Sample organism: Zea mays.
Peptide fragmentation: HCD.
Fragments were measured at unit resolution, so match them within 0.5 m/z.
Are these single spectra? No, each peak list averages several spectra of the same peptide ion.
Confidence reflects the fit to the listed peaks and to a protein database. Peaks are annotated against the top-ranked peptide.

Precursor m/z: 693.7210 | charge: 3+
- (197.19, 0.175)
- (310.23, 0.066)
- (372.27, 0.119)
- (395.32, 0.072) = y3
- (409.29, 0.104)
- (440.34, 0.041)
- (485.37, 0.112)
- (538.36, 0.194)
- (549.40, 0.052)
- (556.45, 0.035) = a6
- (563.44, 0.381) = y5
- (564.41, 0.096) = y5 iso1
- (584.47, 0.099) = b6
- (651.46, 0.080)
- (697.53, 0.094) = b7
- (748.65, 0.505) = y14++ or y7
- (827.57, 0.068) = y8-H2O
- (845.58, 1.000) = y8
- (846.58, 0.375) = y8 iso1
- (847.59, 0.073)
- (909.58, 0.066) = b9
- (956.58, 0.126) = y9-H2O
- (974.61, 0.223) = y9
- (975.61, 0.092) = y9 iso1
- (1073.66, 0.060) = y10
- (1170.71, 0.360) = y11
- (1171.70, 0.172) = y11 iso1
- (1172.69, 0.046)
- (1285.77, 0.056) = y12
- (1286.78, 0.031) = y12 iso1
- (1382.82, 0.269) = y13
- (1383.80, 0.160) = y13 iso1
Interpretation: VSGVQILPDPVEPGKPATFK - 99%
Order not fixed by the main ion series: V1-I6, P13-K15, P16-A17, T18-K20